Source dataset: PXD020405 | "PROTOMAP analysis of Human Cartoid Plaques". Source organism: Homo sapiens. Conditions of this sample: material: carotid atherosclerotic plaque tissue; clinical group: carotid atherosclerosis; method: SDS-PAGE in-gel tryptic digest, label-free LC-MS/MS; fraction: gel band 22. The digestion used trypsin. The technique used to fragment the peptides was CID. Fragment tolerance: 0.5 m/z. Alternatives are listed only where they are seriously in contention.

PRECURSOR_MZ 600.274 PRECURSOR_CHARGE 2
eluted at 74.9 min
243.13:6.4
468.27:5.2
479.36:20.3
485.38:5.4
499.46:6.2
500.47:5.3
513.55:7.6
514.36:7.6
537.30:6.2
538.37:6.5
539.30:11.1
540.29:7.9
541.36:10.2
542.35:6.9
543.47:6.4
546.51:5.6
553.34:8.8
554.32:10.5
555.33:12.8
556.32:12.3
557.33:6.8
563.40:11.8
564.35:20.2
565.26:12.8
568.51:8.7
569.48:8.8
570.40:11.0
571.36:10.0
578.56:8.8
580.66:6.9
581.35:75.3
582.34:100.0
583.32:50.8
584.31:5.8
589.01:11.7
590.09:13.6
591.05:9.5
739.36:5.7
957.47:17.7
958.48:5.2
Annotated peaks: y6 (739.36); y8 (957.47); y8^2 (479.36); b2 (243.13); y8+i (958.48)
Best match: LEAM[Oxidation]C[Propionamide]FDGVK (weak, 40%); or another sequence or form (weak, 60%)
Measured neutral mass: 1198.533 Da